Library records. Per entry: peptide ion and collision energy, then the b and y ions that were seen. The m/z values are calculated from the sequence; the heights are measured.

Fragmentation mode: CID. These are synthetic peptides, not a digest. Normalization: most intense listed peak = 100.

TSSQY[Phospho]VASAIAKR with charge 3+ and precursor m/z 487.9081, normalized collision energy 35
637.32/100 "y11++"
680.83/20 "y12++"
593.80/15 "y10++"
358.72/13 "y7++"
374.25/12 "y3"
529.77/12 "y9++"
189.09/10 "b2"
404.18/9 "b4"
408.26/8 "y8++"
645.40/7 "y6"
175.12/5 "y1"
323.21/5 "y6++"
244.17/4 "y4++"
558.37/4 "y5"
746.28/4 "b6"
276.12/3 "b3"
303.21/3 "y2"
644.30/3 "b12++"
647.21/3 "b5"
716.44/3 "y7"
279.69/2 "y5++"
817.31/1 "b7"

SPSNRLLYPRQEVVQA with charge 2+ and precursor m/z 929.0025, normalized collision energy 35
884.48/100 "b15++"
885.49/49 "y15++"
721.38/48 "b12++"
836.96/48 "y14++"
820.45/40 "b14++"
1089.57/40 "y9"
1315.74/37 "y11"
768.44/34 "b7"
1202.65/30 "y10"
542.27/21 "b5"
793.44/16 "y13++"
655.35/13 "b6"
656.86/13 "b11++"
829.45/13 "y7"
931.50/13 "b8"
736.42/12 "y12++"
770.92/12 "b13++"
592.83/9 "b10++"
601.83/6 "y10++"
673.35/6 "y6"
1184.65/6 "b10"
658.37/4 "y11++"
317.18/3 "y3"
386.17/3 "b4"
466.25/3 "b8++"
514.78/3 "b9++"
545.29/3 "y5"
1028.55/1 "b9"

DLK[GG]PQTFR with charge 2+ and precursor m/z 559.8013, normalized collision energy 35
648.35/100 "y5"
471.26/77 "b3"
445.75/43 "y6++"
502.29/16 "y7++"
551.29/12 "y4"
322.19/4 "y2"
423.24/3 "y3"
890.48/3 "y6"
696.37/1 "b5"

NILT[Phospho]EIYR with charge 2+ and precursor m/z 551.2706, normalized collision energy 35
874.41/100 "y6"
494.25/53 "y7++"
338.18/49 "y2"
764.36/29 "b6"
228.13/23 "b2"
451.27/20 "y3"
761.32/20 "y5"
175.12/18 "y1"
341.22/14 "b3"
927.42/14 "b7"
580.31/10 "y4"
651.27/10 "b5"
437.71/7 "y6++"
290.66/2 "y4++"
381.17/2 "y5++"

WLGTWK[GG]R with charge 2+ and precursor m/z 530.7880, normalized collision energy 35
761.41/100 "y5"
300.17/22 "b2"
603.34/12 "y3"
417.26/6 "y2"
704.38/6 "y4"
874.49/5 "y6"
175.12/4 "y1"
357.19/4 "b3"
458.24/4 "b4"
886.46/4 "b6"
381.21/3 "y5++"
437.75/3 "y6++"
644.32/1 "b5"

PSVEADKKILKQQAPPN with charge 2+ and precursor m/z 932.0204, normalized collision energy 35
1536.87/100 "b14"
327.17/63 "y3"
768.94/45 "b14++"
1081.63/41 "b10"
817.47/37 "b15++"
782.42/33 "y7"
599.27/32 "b6"
1264.77/31 "y11"
1209.72/24 "b11"
865.99/22 "b16++"
895.50/20 "y8"
968.54/18 "b9"
855.46/16 "b8"
727.36/14 "b7"
1008.58/14 "y9"
1136.68/12 "y10"
1465.84/12 "b13"
654.32/8 "y6"
733.42/8 "b13++"
839.98/8 "y15++"
398.20/6 "y4"
1337.78/6 "b12"
725.92/5 "y13++"
413.20/4 "b4"
484.24/4 "b5"
790.44/4 "y14++"
1379.80/3 "y12"
1450.84/3 "y13"
568.84/2 "y10++"
669.39/2 "b12++"
526.26/1 "y5"

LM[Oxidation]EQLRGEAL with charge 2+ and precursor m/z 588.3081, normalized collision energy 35
522.76/100 "b9++"
915.49/40 "y8"
487.24/33 "b8++"
973.48/22 "b8"
545.30/17 "y5"
787.41/17 "b6"
261.13/11 "b2"
531.77/10 "y9++"
658.39/10 "y6"
786.45/9 "y7"
203.14/8 "y2"
631.31/7 "b5"
390.17/6 "b3"
518.23/5 "b4"
1044.51/5 "b9"
389.20/3 "y4"
422.72/3 "b7++"
394.21/2 "b6++"
458.25/2 "y8++"
844.43/2 "b7"
1062.52/2 "y9"

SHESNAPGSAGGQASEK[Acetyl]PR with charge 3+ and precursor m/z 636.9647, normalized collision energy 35
819.36/100 "b17++"
626.25/94 "b6"
658.35/81 "y5"
729.39/51 "y6"
272.17/39 "y2"
442.28/37 "y3"
590.75/33 "b13++"
571.32/27 "y4"
734.86/27 "y15++"
734.31/25 "b16++"
526.72/15 "b12++"
669.79/14 "b15++"
971.49/14 "y9"
555.22/12 "b5"
938.40/11 "b10"
498.21/10 "b11++"
857.45/8 "y7"
457.74/7 "y8++"
469.70/7 "b10++"
914.47/7 "y8"
995.42/7 "b11"
867.36/6 "b9"
486.25/5 "y9++"
565.28/5 "y11++"
1052.44/5 "b12"
429.23/4 "y7++"
434.18/4 "b9++"
521.77/4 "y10++"
365.20/3 "y6++"
593.79/3 "y12++"
677.84/3 "y14++"
780.33/3 "b8"
842.90/3 "y17++"
1042.53/3 "y10"
1180.50/3 "b13"
329.68/2 "y5++"
354.14/2 "b3"
642.32/2 "y13++"
1251.53/2 "b14"
225.10/1 "b2"
286.16/1 "y4++"
390.67/1 "b8++"
441.17/1 "b4"
723.31/1 "b7"
778.38/1 "y16++"

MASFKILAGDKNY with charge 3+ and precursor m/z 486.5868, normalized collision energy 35
628.34/100 "y11++"
663.86/30 "y12++"
596.27/11 "y5"
667.30/10 "y6"
203.08/7 "b2"
584.82/7 "y10++"
334.16/3 "y6++"
390.70/3 "y7++"
396.23/3 "b7++"
638.84/3 "b12++"
678.36/3 "b6"
791.45/3 "b7"
431.75/2 "b8++"
539.25/2 "y4"
182.08/1 "y1"
298.64/1 "y5++"
424.22/1 "y3"
511.29/1 "y9++"

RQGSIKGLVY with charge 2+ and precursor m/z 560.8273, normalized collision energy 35
470.29/100 "b9++"
542.30/78 "b5"
670.40/51 "b6"
840.51/28 "b8"
420.76/26 "b8++"
281.15/15 "y2"
429.22/9 "b4"
727.42/8 "b7"
285.17/6 "b2"
364.21/6 "b7++"
182.08/5 "y1"
579.35/5 "y5"
335.70/3 "b6++"
342.19/3 "b3"
939.57/3 "b9"
451.26/2 "y4"

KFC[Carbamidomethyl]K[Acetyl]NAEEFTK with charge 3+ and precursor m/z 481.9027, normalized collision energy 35
396.20/100 "b6++"
653.31/73 "y5"
524.27/56 "y4"
460.72/43 "b7++"
360.68/28 "b5++"
395.23/22 "y3"
525.24/18 "b8++"
649.30/18 "b10++"
724.35/17 "y6"
720.35/16 "b5"
362.68/14 "y6++"
303.66/10 "b4++"
606.31/9 "b4"
436.20/8 "b3"
147.11/7 "y1"
419.70/7 "y7++"
504.75/7 "y8++"
791.39/7 "b6"
838.39/7 "y7"
584.77/6 "y9++"
276.17/5 "b2"
598.77/5 "b9++"
248.16/4 "y2"
658.30/4 "y10++"
327.16/3 "y5++"
218.60/2 "b3++"
262.64/2 "y4++"

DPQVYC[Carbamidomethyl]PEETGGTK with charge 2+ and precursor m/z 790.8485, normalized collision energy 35
1141.48/100 "y10"
978.42/56 "y9"
818.39/48 "y8"
440.21/30 "b4"
603.28/24 "b5"
763.31/24 "b6"
1240.55/17 "y11"
733.34/16 "y13++"
341.15/11 "b3"
684.81/9 "y12++"
463.25/5 "y5"
592.29/3 "y6"
1118.45/3 "b9"
362.20/2 "y4"
1368.61/2 "y12"
305.18/1 "y3"
489.71/1 "y9++"
571.25/1 "y10++"
721.34/1 "y7"
989.40/1 "b8"
1219.49/1 "b10"
1434.58/1 "b13"

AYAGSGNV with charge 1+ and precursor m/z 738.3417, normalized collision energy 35
504.24/100 "y6"
433.20/36 "y5"
621.26/34 "b7"
507.22/14 "b6"
450.20/13 "b5"
376.18/5 "y4"
667.30/3 "y7"
232.13/2 "y2"
363.17/1 "b4"